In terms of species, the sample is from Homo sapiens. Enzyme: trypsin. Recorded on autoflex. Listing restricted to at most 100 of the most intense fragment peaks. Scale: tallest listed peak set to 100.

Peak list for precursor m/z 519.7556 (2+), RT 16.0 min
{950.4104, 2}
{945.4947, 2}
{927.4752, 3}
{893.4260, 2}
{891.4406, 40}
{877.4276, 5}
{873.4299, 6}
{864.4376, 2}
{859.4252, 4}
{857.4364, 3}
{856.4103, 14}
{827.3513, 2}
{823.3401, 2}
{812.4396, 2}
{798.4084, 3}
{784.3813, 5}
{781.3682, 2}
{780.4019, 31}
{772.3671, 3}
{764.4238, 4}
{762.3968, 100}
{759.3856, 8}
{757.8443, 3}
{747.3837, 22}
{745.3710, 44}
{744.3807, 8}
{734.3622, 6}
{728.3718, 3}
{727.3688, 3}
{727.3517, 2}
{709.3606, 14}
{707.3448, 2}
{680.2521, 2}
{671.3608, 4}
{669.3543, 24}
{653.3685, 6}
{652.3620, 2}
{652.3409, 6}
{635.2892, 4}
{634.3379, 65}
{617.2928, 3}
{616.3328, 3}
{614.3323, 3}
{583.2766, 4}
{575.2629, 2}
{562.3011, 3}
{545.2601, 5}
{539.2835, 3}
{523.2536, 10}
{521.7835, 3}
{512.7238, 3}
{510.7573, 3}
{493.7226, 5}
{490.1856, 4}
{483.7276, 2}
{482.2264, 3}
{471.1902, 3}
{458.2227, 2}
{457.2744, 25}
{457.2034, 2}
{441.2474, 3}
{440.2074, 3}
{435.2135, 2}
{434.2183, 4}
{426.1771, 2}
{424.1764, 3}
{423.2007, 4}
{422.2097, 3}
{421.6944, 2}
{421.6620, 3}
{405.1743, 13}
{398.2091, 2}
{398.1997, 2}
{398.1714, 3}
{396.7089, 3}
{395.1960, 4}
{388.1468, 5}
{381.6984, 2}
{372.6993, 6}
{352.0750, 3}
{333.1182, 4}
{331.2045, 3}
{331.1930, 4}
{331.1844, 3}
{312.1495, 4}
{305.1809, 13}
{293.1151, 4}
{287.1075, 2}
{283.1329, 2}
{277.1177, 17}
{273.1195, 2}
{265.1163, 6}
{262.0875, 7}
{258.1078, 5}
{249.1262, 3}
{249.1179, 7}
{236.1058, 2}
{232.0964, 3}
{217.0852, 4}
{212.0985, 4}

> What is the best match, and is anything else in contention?
FEQLSESAK
P(correct): 98%

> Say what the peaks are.
249.1262 [a2]; 258.1078 [int(EQ)]; 277.1177 [b2]; 305.1809 [y3]; 372.6993 [y7-H2O^2+]; 381.6984 [y7^2+]; 388.1468 [b3-NH3]; 405.1743 [b3]; 434.2183 [y4]; 458.2227 [int(EQLS)]; 510.7573 [prec-H2O^2+]; 616.3328 [y6-H2O]; 634.3379 [y6]; 744.3807 [y7-H2O]; 745.3710 [y7-NH3]; 762.3968 [y7]; 873.4299 [y8-H2O]; 891.4406 [y8]